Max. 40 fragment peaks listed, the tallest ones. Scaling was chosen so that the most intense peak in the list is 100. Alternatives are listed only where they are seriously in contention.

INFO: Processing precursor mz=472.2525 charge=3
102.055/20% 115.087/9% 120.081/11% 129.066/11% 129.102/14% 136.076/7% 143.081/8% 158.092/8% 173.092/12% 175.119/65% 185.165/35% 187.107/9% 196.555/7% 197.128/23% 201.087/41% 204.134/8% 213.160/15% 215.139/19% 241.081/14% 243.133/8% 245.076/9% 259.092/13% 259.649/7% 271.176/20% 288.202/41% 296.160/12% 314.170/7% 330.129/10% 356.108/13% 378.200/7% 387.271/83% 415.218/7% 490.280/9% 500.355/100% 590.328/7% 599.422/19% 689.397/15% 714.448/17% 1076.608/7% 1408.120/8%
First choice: EIAEEEDVLVLR 99%
Mods: none
Calculated mass: 1413.7351 Da
Precursor error: +0.4 ppm
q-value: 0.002
Species: Sparus aurata
Specificity: one end was not made by the enzyme
Residues the ladder does not order: E1-I2
Annotation:
102.055/20%(a(1)+) 115.087/9%(n/a) 120.081/11%(n/a) 129.066/11%(n/a) 129.102/14%(n/a) 136.076/7%(n/a) 143.081/8%(n/a) 158.092/8%(y(1)-NH3+) 173.092/12%(internal AE-CO) 175.119/65%(y(1)+) 185.165/35%(internal VL-CO) 187.107/9%(n/a) 196.555/7%(n/a) 197.128/23%(n/a) 201.087/41%(internal AE) 204.134/8%(n/a) 213.160/15%(internal VL) 215.139/19%(a(2)+) 241.081/14%(internal EE-H2O) 243.133/8%(b(2)+) 245.076/9%(internal ED) 259.092/13%(internal EE) 259.649/7%(n/a) 271.176/20%(y(2)-NH3+) 288.202/41%(y(2)+) 296.160/12%(b(3)-H2O+) 314.170/7%(b(3)+) 330.129/10%(internal AEE) 356.108/13%(n/a) 378.200/7%(n/a) 387.271/83%(y(3)+) 415.218/7%(n/a) 490.280/9%(n/a) 500.355/100%(y(4)+) 590.328/7%(n/a) 599.422/19%(y(5)+) 689.397/15%(n/a) 714.448/17%(y(6)+) 1076.608/7%(n/a) 1408.120/8%(n/a)

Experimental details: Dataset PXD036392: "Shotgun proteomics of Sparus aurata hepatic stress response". Sampled organism(s): Sparus aurata. enzyme=trypsin. Data were collected on Q Exactive.